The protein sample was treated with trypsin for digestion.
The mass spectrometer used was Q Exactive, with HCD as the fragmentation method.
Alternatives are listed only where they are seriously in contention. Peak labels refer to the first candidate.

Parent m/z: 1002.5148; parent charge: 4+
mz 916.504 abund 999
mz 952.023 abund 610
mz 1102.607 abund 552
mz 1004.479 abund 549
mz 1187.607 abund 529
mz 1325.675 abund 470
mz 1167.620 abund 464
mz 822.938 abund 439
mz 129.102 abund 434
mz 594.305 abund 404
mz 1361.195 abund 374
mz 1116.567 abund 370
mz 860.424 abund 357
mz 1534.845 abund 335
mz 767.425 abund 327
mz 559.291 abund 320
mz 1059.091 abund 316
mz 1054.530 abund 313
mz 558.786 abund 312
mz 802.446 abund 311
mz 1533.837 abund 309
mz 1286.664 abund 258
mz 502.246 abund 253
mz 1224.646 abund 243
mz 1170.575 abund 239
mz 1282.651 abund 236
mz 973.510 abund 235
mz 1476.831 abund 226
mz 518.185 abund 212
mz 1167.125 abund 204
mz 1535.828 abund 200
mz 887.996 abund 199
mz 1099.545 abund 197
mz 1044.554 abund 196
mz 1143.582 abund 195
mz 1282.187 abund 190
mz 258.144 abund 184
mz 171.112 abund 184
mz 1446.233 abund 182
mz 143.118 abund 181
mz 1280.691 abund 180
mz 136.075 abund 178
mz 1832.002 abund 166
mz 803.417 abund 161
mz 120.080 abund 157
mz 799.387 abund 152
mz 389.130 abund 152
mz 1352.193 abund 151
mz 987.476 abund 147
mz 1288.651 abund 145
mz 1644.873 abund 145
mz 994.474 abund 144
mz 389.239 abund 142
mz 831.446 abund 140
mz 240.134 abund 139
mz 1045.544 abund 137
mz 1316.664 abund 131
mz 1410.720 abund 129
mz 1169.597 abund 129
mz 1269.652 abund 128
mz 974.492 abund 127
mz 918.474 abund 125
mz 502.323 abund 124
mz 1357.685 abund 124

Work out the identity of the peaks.
389.239 y3 +IEK, 502.323 y4 +L, 802.446 y6 +HY, 1054.530 y8 +HD, 1167.620 y9 +L, 1280.691 y10 +L, 1476.831 y12 +PV, 1533.837 y13 +G, 767.425 y13++, 831.446 y14++ +Q, 887.996 y15++ +I, 1832.002 y16 +G, 916.504 y16++, 952.023 y17++ +A, 1059.091 y19++ +LT, 1102.607 y20++ +S, 1167.125 y21++ +E, 1224.646 y22++ +D, 1325.675 y24++ +SD, 1361.195 y25++ +A, 1410.720 y26++ +V, 1446.233 y27++ +A, 1288.651 y36+++, 799.387 b7, 502.246 b9++ +FG, 1116.567 b10 +I, 558.786 b10++, 1187.607 b11 +A, 594.305 b11++, 1286.664 b12 +V, 129.102 y1-H2O, 258.144 y2-H2O, 1644.873 y14-NH3, 822.938 y14-NH3++, 1316.664 y24-H2O++, 1352.193 y25-H2O++, 1099.545 b10-NH3, 1169.597 b11-H2O, 1170.575 b11-NH3, 1269.652 b12-NH3, 143.118 internal GI-CO, 171.112 internal GI, 389.130 internal ASDD, 120.080 imm. F, 136.075 imm. Y, 559.291 b10++ 13C, 1534.845 y13 13C

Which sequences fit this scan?
(+42.01)-TKPTTNNFGIAVASDDESLTAGIQGPVLLHDHYLIEK, 0.95